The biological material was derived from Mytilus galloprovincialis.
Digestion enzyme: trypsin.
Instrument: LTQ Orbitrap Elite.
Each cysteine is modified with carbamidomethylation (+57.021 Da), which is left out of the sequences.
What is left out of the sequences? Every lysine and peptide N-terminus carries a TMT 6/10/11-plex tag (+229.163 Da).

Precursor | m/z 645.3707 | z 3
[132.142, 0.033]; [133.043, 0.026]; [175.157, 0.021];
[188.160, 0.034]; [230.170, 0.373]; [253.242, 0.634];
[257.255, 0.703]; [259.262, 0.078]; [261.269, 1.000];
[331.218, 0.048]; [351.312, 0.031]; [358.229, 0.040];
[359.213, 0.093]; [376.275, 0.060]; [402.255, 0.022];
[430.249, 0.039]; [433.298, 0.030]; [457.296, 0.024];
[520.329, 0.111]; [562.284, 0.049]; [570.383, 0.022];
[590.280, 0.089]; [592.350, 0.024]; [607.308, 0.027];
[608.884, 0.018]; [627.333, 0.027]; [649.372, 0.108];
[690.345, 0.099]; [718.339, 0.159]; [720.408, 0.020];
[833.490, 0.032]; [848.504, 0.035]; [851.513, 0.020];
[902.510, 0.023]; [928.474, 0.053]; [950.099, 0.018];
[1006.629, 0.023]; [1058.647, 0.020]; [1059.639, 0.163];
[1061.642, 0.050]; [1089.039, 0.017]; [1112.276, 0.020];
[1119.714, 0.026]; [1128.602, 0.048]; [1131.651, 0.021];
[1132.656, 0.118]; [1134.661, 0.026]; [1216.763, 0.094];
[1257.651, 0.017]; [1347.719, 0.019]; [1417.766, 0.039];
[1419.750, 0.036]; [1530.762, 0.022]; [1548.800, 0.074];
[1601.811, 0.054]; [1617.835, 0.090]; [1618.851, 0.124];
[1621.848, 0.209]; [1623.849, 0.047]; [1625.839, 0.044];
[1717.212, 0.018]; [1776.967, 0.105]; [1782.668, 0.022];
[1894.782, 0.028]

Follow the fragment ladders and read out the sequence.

Precursor record: m/z 645.3707 | charge 3+ | neutral mass 1933.090 Da.

y ladder as read from the C-terminus, with water plus a proton (19.018) as the base:
y1 376.275: +357.257 = K(+229.16)
y2 433.298: +57.023 = G
y3 520.329: +87.031 = S
y4 649.372: +129.043 = E
y5 1006.629: +357.257 = K(+229.16)
y6 1119.714: +113.085 = L/I
y7 1216.763: +97.049 = P
MH+ - last y ion: 717.33 = residues not identified by this step

From the N-terminus, the b series, with one proton (1.007) as its origin:
b1 359.213: +358.206 = E with the terminal +229.16
b2 430.249: +71.036 = A
b3 590.280: +160.031 = C(+57.02)
b4 718.339: +128.059 = Q
b6 928.474: +210.135 = a gap, perhaps L/I + P

The matching peptide is EACQPLKESGK; 1933.091 Da is its calculated mass. Note that the steps do not separate L from I.

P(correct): 99%
Peak assignments: 230.170 = whole tag, 718.339 = b4, 520.329 = y3, 649.372 = y4, 690.345 = a4, 1216.763 = y7, 359.213 = b1, 590.280 = b3, 376.275 = y1, 928.474 = b6, 562.284 = a3, 331.218 = a1, 430.249 = b2, 433.298 = y2, 133.043 = immonium C(cam), 1119.714 = y6, 1006.629 = y5, 402.255 = a2, 608.884 = y7++